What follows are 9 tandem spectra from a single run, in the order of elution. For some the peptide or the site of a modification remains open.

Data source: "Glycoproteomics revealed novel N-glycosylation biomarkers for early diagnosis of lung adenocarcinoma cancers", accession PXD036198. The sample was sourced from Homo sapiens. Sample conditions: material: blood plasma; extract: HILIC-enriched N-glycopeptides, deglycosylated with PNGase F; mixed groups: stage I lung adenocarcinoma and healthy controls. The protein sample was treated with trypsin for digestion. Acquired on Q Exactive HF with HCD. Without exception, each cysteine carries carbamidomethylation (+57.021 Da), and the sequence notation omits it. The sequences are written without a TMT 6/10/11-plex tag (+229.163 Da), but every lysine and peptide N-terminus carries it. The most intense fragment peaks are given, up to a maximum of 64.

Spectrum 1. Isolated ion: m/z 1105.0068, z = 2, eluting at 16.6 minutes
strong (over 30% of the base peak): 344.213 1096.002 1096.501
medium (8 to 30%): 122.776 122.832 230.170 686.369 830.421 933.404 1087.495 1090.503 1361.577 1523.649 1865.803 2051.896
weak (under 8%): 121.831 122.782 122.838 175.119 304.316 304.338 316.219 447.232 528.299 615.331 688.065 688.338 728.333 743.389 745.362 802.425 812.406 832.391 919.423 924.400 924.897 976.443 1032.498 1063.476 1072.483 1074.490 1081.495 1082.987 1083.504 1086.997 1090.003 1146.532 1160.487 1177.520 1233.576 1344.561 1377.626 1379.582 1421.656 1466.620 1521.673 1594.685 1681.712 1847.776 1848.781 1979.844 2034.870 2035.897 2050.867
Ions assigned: y1 at 175.119, y4 at 447.232, y7 at 688.338, y8 at 745.362, y9 at 832.391, y10 at 919.423, y11 at 976.443, y12 at 1063.476, y13 at 1177.520, y14 at 1379.582, y15 at 1466.620, y16 at 1523.649, y17 at 1594.685, y18 at 1681.712, y20 at 1865.803, y20++ at 933.404, b1 at 344.213, b3 at 528.299, b4 at 615.331, b5 at 686.369, b6 at 743.389, b7 at 830.421, b8 at 1032.498, b9 at 1146.532, b10 at 1233.576, b12 at 1377.626, b14 at 1521.673, y8-NH3 at 728.333, y13-NH3 at 1160.487, y14-H2O at 1361.577, y20-H2O at 1847.776, y20-NH3 at 1848.781, y20-H2O++ at 924.400, y20-NH3++ at 924.897, b7-H2O at 812.406, a1 at 316.219, a7 at 802.425, prec-H2O++ at 1096.002, prec-NH3++ at 1096.501, cleaved tag at 230.170
Ranked matches:
#1 NPSSAGSW(ox)NSGSSGPGSTGNR (90%)
Modifications: oxidation on W8; Order taken from the database: P2-S3, P15-S17, T18-N20

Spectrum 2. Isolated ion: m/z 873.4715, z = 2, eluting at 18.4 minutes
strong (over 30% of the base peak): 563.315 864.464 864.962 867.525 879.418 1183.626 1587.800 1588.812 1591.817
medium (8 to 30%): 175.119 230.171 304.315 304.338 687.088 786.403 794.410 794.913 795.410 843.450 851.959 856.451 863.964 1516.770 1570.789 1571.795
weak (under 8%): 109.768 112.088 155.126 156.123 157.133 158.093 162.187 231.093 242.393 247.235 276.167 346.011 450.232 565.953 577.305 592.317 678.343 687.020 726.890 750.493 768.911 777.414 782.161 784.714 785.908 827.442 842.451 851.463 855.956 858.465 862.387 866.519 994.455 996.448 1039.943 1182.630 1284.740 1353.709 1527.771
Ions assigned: y1 at 175.119, y2 at 276.167, y4 at 450.232, y5 at 563.315, y6 at 678.343, y8 at 879.418, y9 at 994.455, b2 at 750.493, y1-NH3 at 158.093, y8-NH3 at 862.387, prec-NH3++ at 863.964, R-NH3 immonium at 112.088, cleaved tag at 230.171, prec-NH3++ 13C at 864.464, prec-NH3++ 13C2 at 864.962
Ranked matches:
#1 YKN(deam)NSDISSTR with an M+2 precursor (90%)
Modifications: deamidation on N3; Order taken from the database: Y1-K2, N4-S5

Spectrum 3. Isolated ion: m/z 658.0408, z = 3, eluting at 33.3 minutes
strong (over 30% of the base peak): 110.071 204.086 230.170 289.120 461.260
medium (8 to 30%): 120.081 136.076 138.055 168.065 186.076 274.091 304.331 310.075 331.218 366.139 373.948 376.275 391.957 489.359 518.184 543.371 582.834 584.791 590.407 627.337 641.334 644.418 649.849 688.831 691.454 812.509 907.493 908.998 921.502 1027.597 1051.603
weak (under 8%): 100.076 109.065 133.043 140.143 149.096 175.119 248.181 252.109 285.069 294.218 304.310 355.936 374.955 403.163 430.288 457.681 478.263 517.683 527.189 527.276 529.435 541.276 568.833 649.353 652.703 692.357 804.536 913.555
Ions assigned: y1 at 376.275, y2 at 489.359, y3 at 590.407, y4 at 691.454, y5 at 804.536, y7 at 1051.603, b1++ at 294.218, C(cam) immonium at 133.043, cleaved tag at 230.170
Ranked matches:
#1 KCGN(deam)CSLTTLK with an M+2 precursor (85%)
Modifications: deamidation on N4; Order taken from the database: C2-N4, C5-S6

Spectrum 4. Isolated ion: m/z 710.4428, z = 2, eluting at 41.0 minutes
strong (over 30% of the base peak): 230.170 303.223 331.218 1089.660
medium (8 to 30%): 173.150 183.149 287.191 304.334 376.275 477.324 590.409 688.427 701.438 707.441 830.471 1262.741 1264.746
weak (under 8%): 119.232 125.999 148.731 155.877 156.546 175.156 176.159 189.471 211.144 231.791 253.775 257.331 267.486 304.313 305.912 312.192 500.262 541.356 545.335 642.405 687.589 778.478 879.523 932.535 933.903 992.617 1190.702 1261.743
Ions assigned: y1 at 376.275, y2 at 477.324, y3 at 590.409, b1 at 331.218, b3 at 541.356, b4 at 642.405, a1 at 303.223, int(PLT) at 312.192, cleaved tag at 230.170
Ranked matches:
#1 TPLTAN(deam)ITK with an M+2 precursor (70%)
#2 TPLTANITK with an M+3 precursor (20%)
Either deamidation, or the instrument picked a heavier isotope.

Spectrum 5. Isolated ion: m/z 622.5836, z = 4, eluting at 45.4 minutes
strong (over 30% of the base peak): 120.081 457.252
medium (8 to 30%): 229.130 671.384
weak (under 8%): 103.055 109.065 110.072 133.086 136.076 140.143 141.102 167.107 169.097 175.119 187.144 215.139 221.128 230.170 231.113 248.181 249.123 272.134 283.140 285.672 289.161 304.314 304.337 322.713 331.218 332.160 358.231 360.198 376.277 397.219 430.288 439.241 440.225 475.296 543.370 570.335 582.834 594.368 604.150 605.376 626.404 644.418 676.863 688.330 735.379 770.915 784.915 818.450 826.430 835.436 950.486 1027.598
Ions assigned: y1 at 175.119, y2 at 289.161, y3 at 360.198, y4 at 457.252, y4++ at 229.130, y5 at 570.335, y5++ at 285.672, y6 at 671.384, y7 at 818.450, b1 at 331.218, b2 at 430.288, b3 at 543.370, b4 at 644.418, b8 at 1027.598, b9++ at 582.834, b11++ at 676.863, y2-NH3 at 272.134, y4-H2O at 439.241, y4-NH3 at 440.225, b4-H2O at 626.404, int(PA-CO) at 141.102, int(PA) at 169.097, int(LT-CO) at 187.144, int(LT) at 215.139, int(TF-CO) at 221.128, int(TF-H2O) at 231.113, int(TF) at 249.123, int(PAN) at 283.140, H immonium at 110.072, F immonium at 120.081, cleaved tag at 230.170
Ranked matches:
#1 TVLTPATNHMGN(deam)VTFTIPANR with an M+2 precursor (80%)
#2 TVLTPATNHMGNVTFTIPANR with an M+3 precursor (10%)
Either deamidation, or the instrument picked a heavier isotope.

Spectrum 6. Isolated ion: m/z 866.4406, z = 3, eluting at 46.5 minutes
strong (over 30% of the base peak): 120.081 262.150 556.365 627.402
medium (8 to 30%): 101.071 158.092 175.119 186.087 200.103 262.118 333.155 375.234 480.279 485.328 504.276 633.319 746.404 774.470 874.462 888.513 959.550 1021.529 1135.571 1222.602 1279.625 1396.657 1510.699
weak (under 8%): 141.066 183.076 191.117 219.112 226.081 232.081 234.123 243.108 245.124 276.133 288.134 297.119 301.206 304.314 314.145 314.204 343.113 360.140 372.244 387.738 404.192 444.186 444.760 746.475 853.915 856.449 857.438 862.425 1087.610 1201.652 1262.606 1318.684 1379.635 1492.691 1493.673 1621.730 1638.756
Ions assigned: y1 at 175.119, y2 at 262.150, y3 at 375.234, y4 at 504.276, y5 at 633.319, y6 at 746.404, y7 at 874.462, y8 at 1021.529, y9 at 1135.571, y10 at 1222.602, y11 at 1279.625, b1 at 301.206, b2 at 372.244, b3 at 485.328, b4 at 556.365, b5 at 627.402, b6 at 774.470, b7 at 888.513, b8 at 959.550, b9 at 1087.610, b10 at 1201.652, y1-NH3 at 158.092, y2-NH3 at 245.124, y7-H2O at 856.449, y7-NH3 at 857.438, y11-NH3 at 1262.606, a6 at 746.475, int(NA) at 186.087, int(AF-CO) at 191.117, int(AQ) at 200.103, int(AF) at 219.112, int(FN-CO) at 234.123, int(QN) at 243.108, int(FN) at 262.118, int(FQ) at 276.133, int(NAQ) at 314.145, int(AFN) at 333.155, int(AAFN) at 404.192, Q immonium at 101.071, F immonium at 120.081
Ranked matches:
#1 AALAAFNAQNN(deam)GSNFQLEEISR with an M+2 precursor (85%)
Modifications: deamidation on N11; Order taken from the database: none

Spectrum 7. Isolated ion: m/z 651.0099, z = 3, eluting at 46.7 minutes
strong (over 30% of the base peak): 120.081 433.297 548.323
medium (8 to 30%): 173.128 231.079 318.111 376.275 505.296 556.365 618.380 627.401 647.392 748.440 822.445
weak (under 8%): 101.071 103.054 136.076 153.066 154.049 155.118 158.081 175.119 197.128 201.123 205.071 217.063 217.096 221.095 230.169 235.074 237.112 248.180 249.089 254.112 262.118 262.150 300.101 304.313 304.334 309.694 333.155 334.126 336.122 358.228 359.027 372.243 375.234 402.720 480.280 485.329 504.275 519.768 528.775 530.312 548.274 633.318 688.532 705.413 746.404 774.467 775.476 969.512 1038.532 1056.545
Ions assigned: y1 at 376.275, y2 at 433.297, y3 at 548.323, y4 at 647.392, y5 at 748.440, b2 at 358.228, b3 at 505.296, b4 at 618.380, b5 at 705.413, y3-H2O at 530.312, int(IS-CO) at 173.128, int(IS) at 201.123, int(SM(ox)-H2O) at 217.063, int(M(ox)T-CO) at 221.095, int(M(ox)T-H2O) at 231.079, int(SM(ox)) at 235.074, int(M(ox)T) at 249.089, int(SM(ox)T-H2O) at 318.111, int(SM(ox)T) at 336.122, F immonium at 120.081, cleaved tag at 230.169
Ranked matches:
#1 GAFISN(deam)FSM(ox)TVDGK with an M+2 precursor (85%)
Modifications: deamidation on N6 and oxidation on M9; Order taken from the database: G1-A2, N6-M9

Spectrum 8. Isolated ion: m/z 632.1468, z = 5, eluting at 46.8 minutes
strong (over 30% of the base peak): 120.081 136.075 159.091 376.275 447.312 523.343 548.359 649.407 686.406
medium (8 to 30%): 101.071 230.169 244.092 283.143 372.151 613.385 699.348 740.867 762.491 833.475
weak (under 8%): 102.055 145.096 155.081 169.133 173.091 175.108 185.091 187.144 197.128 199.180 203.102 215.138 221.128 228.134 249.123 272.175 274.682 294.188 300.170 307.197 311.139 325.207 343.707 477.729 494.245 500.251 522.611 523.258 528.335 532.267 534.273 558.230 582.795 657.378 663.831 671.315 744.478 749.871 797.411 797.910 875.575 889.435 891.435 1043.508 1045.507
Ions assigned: y1 at 376.275, y2 at 447.312, y3 at 548.359, y3++ at 274.682, y4 at 649.407, y4++ at 325.207, y5 at 762.491, y6 at 875.575, y5-H2O at 744.478, int(NEQ) at 372.151, int(NEQW) at 558.230, Q immonium at 101.071, E immonium at 102.055, W immonium at 159.091, cleaved tag at 230.169
Ranked matches:
#1 M(ox)VSHHN(deam)LTTGATLINEQWLLTTAK with an M+2 precursor (40%)
#2 M(ox)VSHHNLTTGATLIN(deam)EQWLLTTAK with an M+2 precursor (30%)
#3 M(ox)VSHHNLTTGATLINEQWLLTTAK with an M+3 precursor (10%)
#4 M(ox)VSHHNLTTGATLINEQ(deam)WLLTTAK with an M+2 precursor (5%)
Either deamidation, or the instrument picked a heavier isotope.

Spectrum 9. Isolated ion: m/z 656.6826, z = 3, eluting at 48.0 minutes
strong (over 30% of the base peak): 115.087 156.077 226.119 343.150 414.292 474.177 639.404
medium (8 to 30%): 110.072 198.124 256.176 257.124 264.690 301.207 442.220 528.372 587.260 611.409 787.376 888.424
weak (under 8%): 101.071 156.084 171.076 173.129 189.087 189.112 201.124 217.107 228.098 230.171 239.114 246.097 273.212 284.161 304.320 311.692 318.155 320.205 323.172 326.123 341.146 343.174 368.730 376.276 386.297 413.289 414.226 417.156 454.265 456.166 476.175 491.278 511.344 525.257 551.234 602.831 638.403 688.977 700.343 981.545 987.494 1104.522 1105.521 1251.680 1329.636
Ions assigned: y1 at 156.077, y2 at 257.124, y3 at 417.156, y4 at 474.177, y5 at 587.260, y6 at 700.343, y7 at 787.376, y8 at 888.424, y9 at 987.494, b1 at 301.207, b2 at 414.292, b3 at 511.344, b4 at 639.404, y2-H2O at 239.114, y4-H2O at 456.166, a1 at 273.212, a2 at 386.297, a4 at 611.409, int(TS-H2O) at 171.076, int(VT-CO) at 173.129, int(TS) at 189.087, int(PQ-CO) at 198.124, int(VT) at 201.124, int(PQ) at 226.119, int(PQP) at 323.172, int(PQN(deam)) at 341.146, Q immonium at 101.071, H immonium at 110.072, cleaved tag at 230.171
Ranked matches:
#1 ALPQPQN(deam)VTSLLGCTH with an M+2 precursor (70%)
#2 ALPQPQ(deam)NVTSLLGCTH with an M+2 precursor (10%)
#3 ALPQPQNVTSLLGCTH with an M+3 precursor (5%)
Either deamidation, or the instrument picked a heavier isotope.